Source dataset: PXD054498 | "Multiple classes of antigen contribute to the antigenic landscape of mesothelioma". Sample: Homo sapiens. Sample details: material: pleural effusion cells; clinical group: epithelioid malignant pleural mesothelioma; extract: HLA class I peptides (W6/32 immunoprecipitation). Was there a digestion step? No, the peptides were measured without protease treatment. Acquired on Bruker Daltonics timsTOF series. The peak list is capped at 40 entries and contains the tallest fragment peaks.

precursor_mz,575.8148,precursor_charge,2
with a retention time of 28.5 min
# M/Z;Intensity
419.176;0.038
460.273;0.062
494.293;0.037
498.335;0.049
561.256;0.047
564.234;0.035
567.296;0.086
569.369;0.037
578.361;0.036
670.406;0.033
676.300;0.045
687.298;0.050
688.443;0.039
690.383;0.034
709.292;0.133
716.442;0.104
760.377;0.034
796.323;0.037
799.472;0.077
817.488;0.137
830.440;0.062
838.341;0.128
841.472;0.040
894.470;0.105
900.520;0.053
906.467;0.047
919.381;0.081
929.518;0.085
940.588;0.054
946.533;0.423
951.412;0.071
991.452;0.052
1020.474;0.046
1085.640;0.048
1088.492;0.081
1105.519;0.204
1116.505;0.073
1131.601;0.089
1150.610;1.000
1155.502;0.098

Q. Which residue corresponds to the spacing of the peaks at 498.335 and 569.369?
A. The residue matching the gap of 71.034 is alanine (A), residue mass 71.037.

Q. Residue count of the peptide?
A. 9 residues long.

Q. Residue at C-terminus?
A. Tryptophan [W].

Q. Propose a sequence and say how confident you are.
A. KQKIAFTEW
Certainty: near certain
Other candidates: none

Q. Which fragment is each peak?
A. b4 (498.335), y4-H2O (564.234), precursor-NH3^2 (567.296), b5 (569.369), a6 (688.443), b6 (716.442), b7-H2O (799.472), b7 (817.488), y7 (894.470), b8-NH3 (929.518), b8 (946.533), precursor (1150.610)

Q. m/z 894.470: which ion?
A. It is y7 at m/z 894.470: the last 7 residues (KIAFTEW), charge 1+.

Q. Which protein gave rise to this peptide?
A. SWI/SNF-related matrix-associated actin-dependent regulator of chromatin subfamily A member 5 (SMARCA5, O60264), residues 722 to 730.